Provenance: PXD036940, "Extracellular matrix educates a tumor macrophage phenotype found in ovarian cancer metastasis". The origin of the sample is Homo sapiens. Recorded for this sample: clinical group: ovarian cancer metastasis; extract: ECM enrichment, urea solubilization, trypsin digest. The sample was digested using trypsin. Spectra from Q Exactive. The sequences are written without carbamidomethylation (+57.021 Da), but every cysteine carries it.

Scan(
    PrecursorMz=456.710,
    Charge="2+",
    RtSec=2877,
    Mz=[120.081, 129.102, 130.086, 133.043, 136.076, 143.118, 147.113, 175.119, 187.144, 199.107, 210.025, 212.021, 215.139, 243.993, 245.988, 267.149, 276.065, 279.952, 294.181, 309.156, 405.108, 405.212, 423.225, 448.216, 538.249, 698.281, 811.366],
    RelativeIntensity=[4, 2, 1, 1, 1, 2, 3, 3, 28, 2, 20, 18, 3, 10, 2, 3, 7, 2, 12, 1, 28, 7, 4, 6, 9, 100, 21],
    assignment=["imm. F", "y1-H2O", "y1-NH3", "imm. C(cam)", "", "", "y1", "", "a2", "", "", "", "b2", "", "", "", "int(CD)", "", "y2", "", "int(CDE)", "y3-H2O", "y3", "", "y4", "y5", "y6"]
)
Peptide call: TLCDEFK
Estimated confidence: firm, 99%
Modifications: only the fixed ones | Formula: C39H61N9O14S | Monoisotopic mass: 911.4059 Da | Share of listed intensity explained: 77% | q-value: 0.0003 | Protein match: Albumin (ALB, P02769) | Protein positions: 145-151 | Protein's organism: Bos taurus | Observed mass: 911.405 Da | Specificity: one end was not made by the enzyme | Residues the ladder does not order: none